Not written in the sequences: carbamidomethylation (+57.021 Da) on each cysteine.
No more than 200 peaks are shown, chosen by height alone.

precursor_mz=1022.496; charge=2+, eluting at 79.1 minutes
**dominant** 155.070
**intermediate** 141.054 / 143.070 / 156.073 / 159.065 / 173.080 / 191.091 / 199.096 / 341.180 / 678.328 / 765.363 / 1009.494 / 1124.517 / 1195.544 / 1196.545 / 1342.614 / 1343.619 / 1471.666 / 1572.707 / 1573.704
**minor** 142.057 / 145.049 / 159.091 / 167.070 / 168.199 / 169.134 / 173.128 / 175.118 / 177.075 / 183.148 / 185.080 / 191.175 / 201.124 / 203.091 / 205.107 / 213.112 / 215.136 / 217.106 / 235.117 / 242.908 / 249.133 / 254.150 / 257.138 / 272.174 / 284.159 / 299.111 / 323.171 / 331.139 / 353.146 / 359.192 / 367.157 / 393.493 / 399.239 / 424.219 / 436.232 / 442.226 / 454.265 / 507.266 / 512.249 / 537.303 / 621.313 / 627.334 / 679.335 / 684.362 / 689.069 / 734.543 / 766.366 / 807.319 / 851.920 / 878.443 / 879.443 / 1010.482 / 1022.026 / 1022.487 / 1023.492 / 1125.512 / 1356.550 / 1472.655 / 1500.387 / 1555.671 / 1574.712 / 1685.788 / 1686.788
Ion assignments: y1 +R 175.118, y4 +GGF 436.232, y5 +A 507.266, y6 +N 621.313, y7 +G 678.328, y8 +S 765.363, y9 +L 878.443, y10 +M 1009.494, y11 +D 1124.517, y12 +A 1195.544, y13 +F 1342.614, y14 +E 1471.666, y15 +T 1572.707, y16 +I 1685.788, b4 359.192, y15-17 1555.671, b3-18 254.150, b4-18 341.180, b5-18 454.265, b7-18 684.362, prec^2 1022.487, y7 isotope 679.335, y8 isotope 766.366, y9 isotope 879.443, y11 isotope 1125.512, y12 isotope 1196.545, y13 isotope 1343.619, y15 isotope 1573.704, y15 2nd isotope 1574.712, y16 isotope 1686.788
Shortlist:
#1 GTLSITEFADMLSGNAGGFR	very high
Mods: none | Elemental formula: C88H138N24O30S | Species: Homo sapiens | Precursor neutral mass: 2042.977 Da

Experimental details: Material from Homo sapiens was analysed. The method of fragmentation was HCD.